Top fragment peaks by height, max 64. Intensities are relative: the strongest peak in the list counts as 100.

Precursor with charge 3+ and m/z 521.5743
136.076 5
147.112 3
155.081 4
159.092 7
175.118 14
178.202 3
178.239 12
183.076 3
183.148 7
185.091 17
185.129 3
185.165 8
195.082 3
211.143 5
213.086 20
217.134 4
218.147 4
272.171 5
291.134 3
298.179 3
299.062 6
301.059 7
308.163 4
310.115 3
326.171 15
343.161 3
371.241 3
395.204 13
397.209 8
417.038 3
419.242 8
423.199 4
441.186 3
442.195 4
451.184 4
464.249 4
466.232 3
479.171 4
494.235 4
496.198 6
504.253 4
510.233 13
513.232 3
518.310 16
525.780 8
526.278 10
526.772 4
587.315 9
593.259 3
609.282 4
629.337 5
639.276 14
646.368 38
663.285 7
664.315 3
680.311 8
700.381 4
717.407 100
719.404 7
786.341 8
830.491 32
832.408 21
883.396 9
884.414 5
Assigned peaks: y1 at 175.118 | y5 at 639.276 | y3 at 395.204 | y4 at 510.233 | y7 at 883.396 | y6 at 786.341 | b6 at 680.311 | W immonium at 159.092 | b4 at 496.198 | Y immonium at 136.076 | y7 2+ at 442.195 | b5 at 609.282
Leading candidate: WDGHLAPFEN(deam)GYR
Est. probability: 99%
Close rivals: none close
Molecular formula: C72H95N19O21
Monoisotopic mass: 1561.6950 Da
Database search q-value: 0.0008
Residues whose order the peaks leave open: W1-H4, G11-Y12

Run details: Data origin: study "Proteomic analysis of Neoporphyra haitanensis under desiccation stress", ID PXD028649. Sample from Pyropia haitanensis. The sample: material: thalli; treatment: desiccation to 5% relative water content. The peptides result from digestion with trypsin. The instrument was Orbitrap Fusion Lumos, and the fragmentation method was HCD.